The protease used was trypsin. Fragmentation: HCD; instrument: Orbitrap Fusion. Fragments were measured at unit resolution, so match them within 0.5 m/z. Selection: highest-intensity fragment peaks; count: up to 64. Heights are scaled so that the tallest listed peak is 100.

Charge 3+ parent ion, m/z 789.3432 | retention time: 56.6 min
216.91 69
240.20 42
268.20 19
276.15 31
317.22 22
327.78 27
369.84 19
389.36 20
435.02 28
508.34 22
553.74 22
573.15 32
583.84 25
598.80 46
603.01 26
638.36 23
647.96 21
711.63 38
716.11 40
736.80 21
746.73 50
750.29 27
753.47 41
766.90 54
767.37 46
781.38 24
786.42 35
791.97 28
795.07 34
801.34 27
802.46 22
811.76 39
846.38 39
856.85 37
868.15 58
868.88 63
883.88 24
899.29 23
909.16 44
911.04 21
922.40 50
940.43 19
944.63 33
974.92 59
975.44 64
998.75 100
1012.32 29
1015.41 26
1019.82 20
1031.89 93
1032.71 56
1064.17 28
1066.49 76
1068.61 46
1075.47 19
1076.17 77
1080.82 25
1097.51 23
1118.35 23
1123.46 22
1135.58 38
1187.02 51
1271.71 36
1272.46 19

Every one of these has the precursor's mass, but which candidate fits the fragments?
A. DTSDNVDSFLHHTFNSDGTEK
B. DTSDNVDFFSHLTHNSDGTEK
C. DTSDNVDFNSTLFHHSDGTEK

DTSDNVDSFLHHTFNSDGTEK (A).

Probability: 0.99
Fragment assignments: 750.29 (y7); 1135.58 (y10); 766.90 (y13^2); 868.15 (y15^2); 974.92 (y17^2); 1031.89 (y18^2); 1075.47 (y19^2); 276.15 (y2 or a3)